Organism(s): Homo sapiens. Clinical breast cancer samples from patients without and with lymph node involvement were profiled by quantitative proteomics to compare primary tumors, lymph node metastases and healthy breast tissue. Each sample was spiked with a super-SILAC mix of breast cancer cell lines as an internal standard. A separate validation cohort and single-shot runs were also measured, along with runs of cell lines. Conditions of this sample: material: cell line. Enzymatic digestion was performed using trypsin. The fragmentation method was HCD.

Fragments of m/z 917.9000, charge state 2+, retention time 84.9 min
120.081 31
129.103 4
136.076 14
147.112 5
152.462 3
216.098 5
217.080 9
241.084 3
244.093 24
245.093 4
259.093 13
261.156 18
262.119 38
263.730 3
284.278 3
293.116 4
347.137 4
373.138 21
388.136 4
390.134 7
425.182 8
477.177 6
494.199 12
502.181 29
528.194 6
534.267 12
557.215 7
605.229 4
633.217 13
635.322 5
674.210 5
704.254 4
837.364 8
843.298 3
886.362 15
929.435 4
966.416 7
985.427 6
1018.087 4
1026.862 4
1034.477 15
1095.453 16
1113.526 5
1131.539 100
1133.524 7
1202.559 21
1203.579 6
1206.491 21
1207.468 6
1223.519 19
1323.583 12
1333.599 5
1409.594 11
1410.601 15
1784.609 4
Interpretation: FNYSVQEESDTC[+57.0215]LGGK isolated at M+1 (prob. 0.65) / FNYSVQ[+0.9840]EESDTC[+57.0215]LGGK (prob. 0.25)
Deamidation and a 13C precursor both add about 1 Da.
Protein: BRCA2 and CDKN1A-interacting protein (BCCIP, Q9P287)
Taxon: Homo sapiens
Neutral mass: 1833.785 Da (M+1 peak)
Assignments (first sequence):
y1	147.112
y3	261.156
y5	534.267
y6	635.322
y8	837.364
y9	966.416
y10	1095.453
y11	1223.519
y13	1409.594
b2	262.119
b3	425.182
y1-H2O	129.103
y11-NH3	1206.491
b2-NH3	245.093
b4-H2O	494.199
imm. F	120.081
imm. Y	136.076
y13 iso1	1410.601